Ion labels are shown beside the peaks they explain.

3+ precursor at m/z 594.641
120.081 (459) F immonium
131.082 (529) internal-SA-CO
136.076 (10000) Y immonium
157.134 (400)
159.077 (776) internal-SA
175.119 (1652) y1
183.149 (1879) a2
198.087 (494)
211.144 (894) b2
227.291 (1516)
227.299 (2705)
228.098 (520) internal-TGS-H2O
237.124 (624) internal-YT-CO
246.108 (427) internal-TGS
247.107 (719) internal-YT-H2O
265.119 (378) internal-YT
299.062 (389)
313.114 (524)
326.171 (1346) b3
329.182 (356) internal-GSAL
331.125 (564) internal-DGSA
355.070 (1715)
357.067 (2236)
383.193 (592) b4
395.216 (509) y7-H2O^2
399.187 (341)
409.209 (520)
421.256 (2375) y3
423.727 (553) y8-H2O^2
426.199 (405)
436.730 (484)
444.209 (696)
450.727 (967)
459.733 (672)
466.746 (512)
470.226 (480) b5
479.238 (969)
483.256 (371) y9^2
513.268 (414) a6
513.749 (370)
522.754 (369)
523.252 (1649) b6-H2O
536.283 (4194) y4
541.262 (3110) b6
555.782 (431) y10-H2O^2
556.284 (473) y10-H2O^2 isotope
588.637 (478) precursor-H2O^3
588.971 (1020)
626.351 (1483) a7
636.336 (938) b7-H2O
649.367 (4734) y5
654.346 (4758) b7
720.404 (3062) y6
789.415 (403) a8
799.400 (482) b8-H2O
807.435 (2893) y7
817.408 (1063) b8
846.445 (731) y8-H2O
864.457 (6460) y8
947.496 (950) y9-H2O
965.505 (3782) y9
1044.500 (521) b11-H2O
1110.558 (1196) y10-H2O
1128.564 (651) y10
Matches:
* PLDGSALYTGSALDFVR (confidence 0.99)
Chemical formula: C80H124N20O26 | Share of listed intensity explained: 80% | Bond coverage: 14 of 16 | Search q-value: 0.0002 | Protein: Collagen alpha-3(VI) chain (COL6A3, P12111) | Measured neutral mass: 1780.901 Da

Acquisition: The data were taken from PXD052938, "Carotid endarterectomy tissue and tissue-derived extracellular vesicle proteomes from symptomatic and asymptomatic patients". The material is from Homo sapiens. Proteins were subjected to digestion with trypsin. Instrument used: Orbitrap Exploris 480. Fragmentation used: HCD.